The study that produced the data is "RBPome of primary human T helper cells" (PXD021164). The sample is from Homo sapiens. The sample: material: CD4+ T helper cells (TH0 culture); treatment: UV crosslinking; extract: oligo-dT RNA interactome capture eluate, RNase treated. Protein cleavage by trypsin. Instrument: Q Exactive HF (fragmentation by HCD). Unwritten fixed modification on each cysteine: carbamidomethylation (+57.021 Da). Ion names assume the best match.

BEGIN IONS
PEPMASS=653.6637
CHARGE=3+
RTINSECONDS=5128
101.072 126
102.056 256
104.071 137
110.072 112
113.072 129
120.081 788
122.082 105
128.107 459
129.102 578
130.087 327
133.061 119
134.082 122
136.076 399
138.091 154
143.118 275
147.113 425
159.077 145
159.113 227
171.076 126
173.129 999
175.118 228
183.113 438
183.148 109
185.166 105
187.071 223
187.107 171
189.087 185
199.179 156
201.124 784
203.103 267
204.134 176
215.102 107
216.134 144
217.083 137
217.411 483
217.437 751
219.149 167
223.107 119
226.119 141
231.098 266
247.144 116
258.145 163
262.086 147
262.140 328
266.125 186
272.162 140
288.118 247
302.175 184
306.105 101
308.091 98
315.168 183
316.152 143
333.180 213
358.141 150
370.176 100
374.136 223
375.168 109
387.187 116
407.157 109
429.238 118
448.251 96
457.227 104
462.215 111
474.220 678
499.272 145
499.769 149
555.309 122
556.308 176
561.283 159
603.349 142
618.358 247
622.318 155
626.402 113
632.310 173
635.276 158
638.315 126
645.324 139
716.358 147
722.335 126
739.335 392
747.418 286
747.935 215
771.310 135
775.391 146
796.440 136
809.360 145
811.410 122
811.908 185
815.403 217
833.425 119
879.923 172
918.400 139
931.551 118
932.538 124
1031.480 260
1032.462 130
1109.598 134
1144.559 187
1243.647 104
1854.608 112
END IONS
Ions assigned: nothing assigned
Peptide: unassigned